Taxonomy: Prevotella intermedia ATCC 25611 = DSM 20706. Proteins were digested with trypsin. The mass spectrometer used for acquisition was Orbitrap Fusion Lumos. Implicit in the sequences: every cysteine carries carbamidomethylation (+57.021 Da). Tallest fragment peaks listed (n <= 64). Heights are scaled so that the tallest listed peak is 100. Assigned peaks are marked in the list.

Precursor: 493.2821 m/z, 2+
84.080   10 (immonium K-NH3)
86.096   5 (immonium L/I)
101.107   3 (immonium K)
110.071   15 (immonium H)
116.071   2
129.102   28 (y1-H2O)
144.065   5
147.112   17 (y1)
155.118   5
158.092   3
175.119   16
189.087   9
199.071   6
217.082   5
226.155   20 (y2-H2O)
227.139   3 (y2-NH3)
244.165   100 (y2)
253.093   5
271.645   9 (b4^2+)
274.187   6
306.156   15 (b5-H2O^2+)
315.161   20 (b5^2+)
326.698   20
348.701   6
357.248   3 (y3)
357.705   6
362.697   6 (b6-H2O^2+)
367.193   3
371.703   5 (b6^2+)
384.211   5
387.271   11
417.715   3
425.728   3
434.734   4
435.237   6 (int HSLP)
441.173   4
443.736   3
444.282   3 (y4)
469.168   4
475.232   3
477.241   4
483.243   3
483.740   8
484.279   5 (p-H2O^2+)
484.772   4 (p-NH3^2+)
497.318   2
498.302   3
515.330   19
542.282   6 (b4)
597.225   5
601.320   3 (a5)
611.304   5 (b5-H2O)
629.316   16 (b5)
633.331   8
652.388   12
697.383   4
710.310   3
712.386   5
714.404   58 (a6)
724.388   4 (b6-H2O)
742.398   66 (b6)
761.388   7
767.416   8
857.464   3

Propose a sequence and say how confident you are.
RTFHSLPK (prob. 99%)
Probably mixed in: DTDHQLVR [z=2] - y1 175.119, b2 217.082, y2 274.187, y3 387.271, b4 469.168, y4 515.330, b5 597.225, y5 652.388, b6 710.310, y6 767.416